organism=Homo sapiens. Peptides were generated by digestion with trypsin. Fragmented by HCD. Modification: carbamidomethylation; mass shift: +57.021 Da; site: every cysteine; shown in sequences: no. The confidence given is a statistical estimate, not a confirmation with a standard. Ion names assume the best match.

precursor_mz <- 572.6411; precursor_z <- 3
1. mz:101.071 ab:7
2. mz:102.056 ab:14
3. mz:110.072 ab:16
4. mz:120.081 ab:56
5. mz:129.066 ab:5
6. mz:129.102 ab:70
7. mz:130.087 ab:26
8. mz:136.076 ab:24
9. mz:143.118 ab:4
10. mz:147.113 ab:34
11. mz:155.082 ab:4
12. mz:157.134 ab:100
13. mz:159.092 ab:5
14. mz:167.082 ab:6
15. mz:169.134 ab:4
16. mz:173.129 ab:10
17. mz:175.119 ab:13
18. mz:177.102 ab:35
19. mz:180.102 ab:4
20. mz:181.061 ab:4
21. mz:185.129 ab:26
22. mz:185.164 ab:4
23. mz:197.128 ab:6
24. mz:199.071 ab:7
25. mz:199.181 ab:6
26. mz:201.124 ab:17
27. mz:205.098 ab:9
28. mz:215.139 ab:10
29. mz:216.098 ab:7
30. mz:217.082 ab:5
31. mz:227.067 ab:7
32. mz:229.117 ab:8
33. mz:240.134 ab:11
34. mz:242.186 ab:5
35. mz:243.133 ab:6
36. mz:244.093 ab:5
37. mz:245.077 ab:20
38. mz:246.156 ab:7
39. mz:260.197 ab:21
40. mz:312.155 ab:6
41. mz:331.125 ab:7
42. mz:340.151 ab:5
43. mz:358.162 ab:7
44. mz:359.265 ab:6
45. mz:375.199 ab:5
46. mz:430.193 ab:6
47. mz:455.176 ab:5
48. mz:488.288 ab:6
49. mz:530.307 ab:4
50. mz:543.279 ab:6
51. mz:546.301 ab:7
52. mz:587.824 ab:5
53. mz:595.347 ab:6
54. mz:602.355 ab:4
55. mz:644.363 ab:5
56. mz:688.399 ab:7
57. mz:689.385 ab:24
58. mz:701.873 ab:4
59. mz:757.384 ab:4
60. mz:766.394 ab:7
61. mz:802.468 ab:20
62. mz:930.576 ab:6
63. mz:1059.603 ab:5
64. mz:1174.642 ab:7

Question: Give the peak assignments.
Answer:
102.056 Imm-E
129.102 y1-H2O
130.087 y1-NH3
147.113 y1
157.134 a2
185.129 b2
242.186 y2-H2O
260.197 y2
331.125 int. SNE
340.151 int. LED-H2O
358.162 int. LED
359.265 y3
430.193 int. SNEV
530.307 y9²⁺
587.824 y10²⁺
602.355 y5
644.363 y11²⁺
689.385 y6
701.873 y12²⁺
757.384 y13-H2O²⁺
766.394 y13²⁺
802.468 y7
930.576 y8
1059.603 y9
1174.642 y10

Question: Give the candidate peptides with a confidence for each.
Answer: ALEDIDEKISNEVLK 0.99